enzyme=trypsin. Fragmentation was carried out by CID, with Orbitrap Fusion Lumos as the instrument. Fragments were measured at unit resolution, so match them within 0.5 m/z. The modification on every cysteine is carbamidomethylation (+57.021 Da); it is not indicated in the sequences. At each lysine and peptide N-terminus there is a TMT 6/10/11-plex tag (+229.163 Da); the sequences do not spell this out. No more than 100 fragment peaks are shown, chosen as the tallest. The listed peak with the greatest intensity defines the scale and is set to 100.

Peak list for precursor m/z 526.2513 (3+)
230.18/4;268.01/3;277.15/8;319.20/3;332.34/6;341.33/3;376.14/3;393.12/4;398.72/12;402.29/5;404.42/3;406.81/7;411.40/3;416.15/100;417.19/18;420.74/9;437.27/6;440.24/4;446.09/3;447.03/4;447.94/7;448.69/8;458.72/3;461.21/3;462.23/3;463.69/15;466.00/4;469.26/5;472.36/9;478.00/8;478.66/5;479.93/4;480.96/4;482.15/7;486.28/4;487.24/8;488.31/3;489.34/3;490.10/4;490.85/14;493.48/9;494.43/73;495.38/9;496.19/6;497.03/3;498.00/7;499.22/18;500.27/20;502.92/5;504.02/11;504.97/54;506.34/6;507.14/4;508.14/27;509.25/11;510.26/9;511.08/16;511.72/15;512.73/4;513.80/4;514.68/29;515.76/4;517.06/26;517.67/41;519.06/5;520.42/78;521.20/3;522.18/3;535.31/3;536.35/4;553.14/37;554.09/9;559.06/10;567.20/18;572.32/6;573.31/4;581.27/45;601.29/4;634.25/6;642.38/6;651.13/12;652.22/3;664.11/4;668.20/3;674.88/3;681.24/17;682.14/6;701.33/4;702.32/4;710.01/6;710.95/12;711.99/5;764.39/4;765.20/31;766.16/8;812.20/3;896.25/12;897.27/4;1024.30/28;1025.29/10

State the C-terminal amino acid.
Residue: arginine (R).

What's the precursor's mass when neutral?
Result 1575.732 Da; calc: (m/z − 1.00728) × 3.

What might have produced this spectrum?
YEENMQHPGSR - 99%

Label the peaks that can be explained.
393.12 is b1; 416.15 is y4; 417.19 is y4 isotope; 463.69 is y8 2+; 520.42 is p-H2O 3+; 553.14 is y5; 554.09 is y5 isotope; 581.27 is b7 2+; 651.13 is b3; 652.22 is b3 isotope; 681.24 is y6; 682.14 is y6 isotope; 765.20 is b4; 766.16 is b4 isotope; 812.20 is y7; 896.25 is b5; 897.27 is b5 isotope; 1024.30 is b6; 1025.29 is b6 isotope